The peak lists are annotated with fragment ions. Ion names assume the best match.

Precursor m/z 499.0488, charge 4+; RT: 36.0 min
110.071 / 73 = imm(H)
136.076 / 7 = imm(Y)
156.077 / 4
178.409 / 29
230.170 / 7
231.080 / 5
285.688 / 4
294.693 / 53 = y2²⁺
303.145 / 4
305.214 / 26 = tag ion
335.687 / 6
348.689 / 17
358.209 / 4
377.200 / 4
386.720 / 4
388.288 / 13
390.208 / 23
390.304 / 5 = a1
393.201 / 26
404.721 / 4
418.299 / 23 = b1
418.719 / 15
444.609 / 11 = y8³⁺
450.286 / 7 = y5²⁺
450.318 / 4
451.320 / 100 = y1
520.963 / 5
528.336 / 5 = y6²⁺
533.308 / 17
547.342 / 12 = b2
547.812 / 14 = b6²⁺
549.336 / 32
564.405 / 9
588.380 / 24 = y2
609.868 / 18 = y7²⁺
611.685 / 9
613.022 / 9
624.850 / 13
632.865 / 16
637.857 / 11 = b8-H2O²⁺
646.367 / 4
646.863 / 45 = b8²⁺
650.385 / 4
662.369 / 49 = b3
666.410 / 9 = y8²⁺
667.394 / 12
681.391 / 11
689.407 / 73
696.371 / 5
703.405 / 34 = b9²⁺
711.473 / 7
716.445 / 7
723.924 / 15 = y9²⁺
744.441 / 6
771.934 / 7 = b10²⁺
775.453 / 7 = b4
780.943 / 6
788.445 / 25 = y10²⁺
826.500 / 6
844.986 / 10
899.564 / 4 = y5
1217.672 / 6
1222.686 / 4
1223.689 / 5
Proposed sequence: (+304.21)-LEDIYRPTIHK(+304.21), probability 0.99
Formula: C79[13C]14H151N19[15N]4O24 | Calculated monoisotopic mass: 1992.1653 Da | Bonds covered: 9 of 10 | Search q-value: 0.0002 | Protein: WD repeat-containing protein 91 (WDR91, A4D1P6) | Protein positions: 76-86 | Taxon: Homo sapiens | Precursor neutral mass: 1992.166 Da | Residues whose order the peaks leave open: P7-T8

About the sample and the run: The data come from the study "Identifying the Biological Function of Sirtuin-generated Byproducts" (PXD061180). The sample comes from Homo sapiens. Recorded for this sample: strain: HCT116; material: cell lysate; extract: soluble fraction after 48-58 °C heat gradient; multiplexed treatments: water control, O-acetyl-ADP-ribose, ADP-ribose, nicotinamide, NAD, AMP (1 mM each). The enzyme used for digestion was trypsin. Instrument: Orbitrap Fusion Lumos, HCD.